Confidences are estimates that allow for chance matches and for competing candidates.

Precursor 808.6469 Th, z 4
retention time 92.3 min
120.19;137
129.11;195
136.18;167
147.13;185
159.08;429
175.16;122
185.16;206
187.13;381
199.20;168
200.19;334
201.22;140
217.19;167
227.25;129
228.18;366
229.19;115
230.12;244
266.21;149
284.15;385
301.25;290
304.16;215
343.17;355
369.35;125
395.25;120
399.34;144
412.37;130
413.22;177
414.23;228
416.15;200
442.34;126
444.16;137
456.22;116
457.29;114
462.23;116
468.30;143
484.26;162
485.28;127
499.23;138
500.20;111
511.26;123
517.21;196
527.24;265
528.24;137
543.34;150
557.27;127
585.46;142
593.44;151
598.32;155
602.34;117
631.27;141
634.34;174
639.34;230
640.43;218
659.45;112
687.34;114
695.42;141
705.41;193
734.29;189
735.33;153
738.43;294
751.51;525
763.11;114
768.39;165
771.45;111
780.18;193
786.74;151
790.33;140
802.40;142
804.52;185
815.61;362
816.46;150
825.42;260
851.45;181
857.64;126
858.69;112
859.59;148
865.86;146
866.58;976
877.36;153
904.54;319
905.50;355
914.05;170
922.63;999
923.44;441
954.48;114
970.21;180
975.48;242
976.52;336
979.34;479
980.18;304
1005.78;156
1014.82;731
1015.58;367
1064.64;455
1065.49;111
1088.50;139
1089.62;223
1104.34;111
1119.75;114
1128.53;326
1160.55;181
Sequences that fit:
* DANDTGSTDVQVALLTAQ[Deamidated]INHLQGHFAEHK (0.35)
* DANDTGSTDVQVALLTAQIN[Deamidated]HLQGHFAEHK (0.30)
* DANDTGSTDVQVALLTAQINHLQ[Deamidated]GHFAEHK (0.25)
The site of the modification is ambiguous.
Peak identities under the best match: 120.19: imm F; 129.11: y1-H2O; 147.13: y1; 159.08: a2; 187.13: b2; 266.21: y2-H2O; 284.15: y2; 301.25: b3; 395.25: y3-H2O; 413.22: y3; 416.15: b4; 484.26: y4; 499.23: b5-H2O; 517.21: b5; 557.27: b6-NH3; 631.27: y5; 768.39: y6; 804.52: parent-H2O^4; 825.42: y7; 866.58: y15^2; 877.36: b9; 976.52: b10; 979.34: y17^2; 1014.82: b20^2 or y18^2; 1064.64: y19^2; 1128.53: y20^2

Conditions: Sample origin: Salmonella phage SPN3US. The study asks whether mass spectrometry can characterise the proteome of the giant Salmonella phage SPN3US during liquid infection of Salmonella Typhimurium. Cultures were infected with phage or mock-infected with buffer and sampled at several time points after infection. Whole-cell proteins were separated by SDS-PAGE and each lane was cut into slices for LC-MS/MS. Recorded for this sample: material: cells; medium: M9CA medium with glucose. Proteins were cut into peptides with trypsin. Measurements were performed with Orbitrap Fusion Lumos as the instrument. Fragment tolerance: 0.5 m/z.